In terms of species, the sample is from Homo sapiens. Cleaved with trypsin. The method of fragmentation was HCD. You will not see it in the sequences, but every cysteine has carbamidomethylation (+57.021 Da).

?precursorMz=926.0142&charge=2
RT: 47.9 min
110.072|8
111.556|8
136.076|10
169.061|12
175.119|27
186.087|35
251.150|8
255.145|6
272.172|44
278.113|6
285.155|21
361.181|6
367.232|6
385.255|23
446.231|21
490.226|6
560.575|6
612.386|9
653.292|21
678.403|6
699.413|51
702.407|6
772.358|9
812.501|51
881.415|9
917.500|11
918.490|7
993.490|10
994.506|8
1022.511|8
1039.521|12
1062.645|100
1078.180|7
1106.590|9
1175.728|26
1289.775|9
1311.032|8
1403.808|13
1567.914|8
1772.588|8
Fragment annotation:
mz,ion
175.119,y1
272.172,y2
385.255,y3
612.386,y5
699.413,y6
812.501,y7
1062.645,y9
1175.728,y10
1289.775,y11
1403.808,y12
702.407,y12²⁺
186.087,b2
285.155,b3
1039.521,b9
255.145,y2-NH3
169.061,b2-NH3
772.358,b7-NH3
1022.511,b9-NH3
917.500,prec-NH3²⁺
251.150,internal LH
278.113,internal YN
110.072,immonium H
136.076,immonium Y
First choice: GQVYNNLHLLSQVLPR
Match probability: 99%
Modified residues: none | Formula: C83H135N25O23 | Calculated monoisotopic mass: 1850.0163 Da | Matched intensity: 77% | From protein: Alpha-N-acetylgalactosaminide alpha-2,6-sialyltransferase 5 (ST6GALNAC5, Q9BVH7) | Residues: 183-198 | Species: Homo sapiens | Order not fixed by the main ion series: G1-Q2, H8-L9, Q12-V13